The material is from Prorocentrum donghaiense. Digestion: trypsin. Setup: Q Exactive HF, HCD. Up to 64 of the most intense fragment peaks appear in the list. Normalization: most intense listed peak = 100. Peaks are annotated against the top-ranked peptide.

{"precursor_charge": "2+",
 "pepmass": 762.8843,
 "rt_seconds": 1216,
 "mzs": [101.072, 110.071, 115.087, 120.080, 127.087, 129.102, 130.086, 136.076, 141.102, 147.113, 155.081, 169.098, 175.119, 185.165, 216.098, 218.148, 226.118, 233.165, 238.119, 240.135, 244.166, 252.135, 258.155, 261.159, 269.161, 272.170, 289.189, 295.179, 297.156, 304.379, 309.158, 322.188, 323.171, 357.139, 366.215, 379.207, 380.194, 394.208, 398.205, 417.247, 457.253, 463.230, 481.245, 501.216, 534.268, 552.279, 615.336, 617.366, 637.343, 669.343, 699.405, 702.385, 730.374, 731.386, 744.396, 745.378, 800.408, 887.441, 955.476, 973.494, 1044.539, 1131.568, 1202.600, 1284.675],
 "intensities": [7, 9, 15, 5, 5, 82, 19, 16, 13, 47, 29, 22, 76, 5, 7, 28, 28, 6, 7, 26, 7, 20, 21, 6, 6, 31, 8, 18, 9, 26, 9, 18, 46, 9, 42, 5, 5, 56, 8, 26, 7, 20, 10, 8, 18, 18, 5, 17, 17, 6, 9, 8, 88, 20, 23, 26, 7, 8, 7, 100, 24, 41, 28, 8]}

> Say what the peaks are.
147.113 = y1, 218.148 = y2, 289.189 = y3, 417.247 = y5, 617.366 = y7, 973.494 = y11, 1044.539 = y12, 1131.568 = y13, 1202.600 = y14, 155.081 = b2, 252.135 = b3, 323.171 = b4, 394.208 = b5, 481.245 = b6, 552.279 = b7, 129.102 = y1-18, 130.086 = y1-17, 955.476 = y11-18, 463.230 = b6-18, 534.268 = b7-18, 127.087 = a2, 295.179 = a4, 366.215 = a5, 141.102 = internal-PA-28, 169.098 = internal-PA, 226.118 = internal-GPA, 240.135 = internal-PAA, 297.156 = internal-GPAA, 357.139 = internal-PSGD, 398.205 = internal-PAASA

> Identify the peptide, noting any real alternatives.
PGPAASAPSGDSIGAAAK (prob. 0.99)

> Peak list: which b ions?
b2, b3, b4, b5, b6 and b7.

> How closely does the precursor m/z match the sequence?
The expected m/z is 762.8863, making the error -2.6 ppm.

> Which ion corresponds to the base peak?
Identity of m/z 973.494: y11 - the last 11 residues (PSGDSIGAAAK), charge 1+.

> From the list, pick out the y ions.
y1, y2, y3, y5, y7, y11, y12, y13 and y14.